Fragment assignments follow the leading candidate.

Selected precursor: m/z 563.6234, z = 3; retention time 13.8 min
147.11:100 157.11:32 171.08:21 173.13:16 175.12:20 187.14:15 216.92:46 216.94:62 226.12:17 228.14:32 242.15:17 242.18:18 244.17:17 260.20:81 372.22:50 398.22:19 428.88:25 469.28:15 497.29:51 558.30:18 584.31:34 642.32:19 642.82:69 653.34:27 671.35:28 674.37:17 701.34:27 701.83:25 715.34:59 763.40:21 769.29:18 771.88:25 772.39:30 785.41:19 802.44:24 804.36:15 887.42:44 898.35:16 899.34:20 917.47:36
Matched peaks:
* 147.11 = y1 +K
* 260.20 = y2 +L
* 802.44 = y6
* 917.47 = y7 +D
* 398.22 = b4
* 497.29 = b5 +V
* 584.31 = b6 +S
* 671.35 = b7 +S
* 772.39 = b8 +T
* 887.42 = b9 +D
* 715.34 = b13^2
* 771.88 = b14^2 +L
* 242.18 = y2-18
* 785.41 = y6-17
* 653.34 = b7-18
Match: RPGSVSSTDQERELK
Posterior probability: 99%
Competing matches: none in contention
Mods: none
Calculated monoisotopic mass: 1687.8489 Da
Precursor error: -0.3 ppm
Intensity explained: 48%
Bond coverage: 8 of 14
Species: Bos taurus
Order not shown by the fragments: R1-S4, Q10-E13

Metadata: The material is from Bos taurus. The sample: material: anterior pituitary; time: 21 weeks of age. The enzyme used for digestion was trypsin. The spectra come from Q Exactive HF, and fragmentation was by HCD.